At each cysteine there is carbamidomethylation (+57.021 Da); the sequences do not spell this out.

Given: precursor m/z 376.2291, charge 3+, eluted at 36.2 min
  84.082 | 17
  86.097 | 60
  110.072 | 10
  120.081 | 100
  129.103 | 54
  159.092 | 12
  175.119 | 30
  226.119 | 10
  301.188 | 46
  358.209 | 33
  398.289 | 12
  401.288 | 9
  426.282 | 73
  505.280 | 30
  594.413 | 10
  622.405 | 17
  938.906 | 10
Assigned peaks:
m/z 301.188: y3 +PGK
m/z 358.209: y4 +G
m/z 505.280: y5 +F
m/z 426.282: b4
m/z 622.405: b6 +PV
m/z 129.103: y1-H2O
m/z 120.081: b2-NH3++
m/z 398.289: a4
m/z 594.413: a6
m/z 84.082: imm(K-NH3)
m/z 86.097: imm(L/I)
Proposed peptide: VRGIPVFGPGK
P(correct): 90%
Chemical formula: C53H87N15O12; Theoretical neutral mass: 1125.6659 Da; Mass error: -0.3 ppm; Backbone bonds with an ion: 4 of 10; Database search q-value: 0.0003; From protein: Phosphoribosylamine--glycine ligase (purD, A0AAJ5VC76); Residues whose order the peaks leave open: V1-I4, P5-V6, P9-K11

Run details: The origin of the sample is Microbacterium sp. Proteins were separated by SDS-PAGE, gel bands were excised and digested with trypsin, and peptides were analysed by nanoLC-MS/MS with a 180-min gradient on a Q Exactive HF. The sample: strain: HG3. The proteins were cleaved with trypsin. Instrument: Q Exactive HF.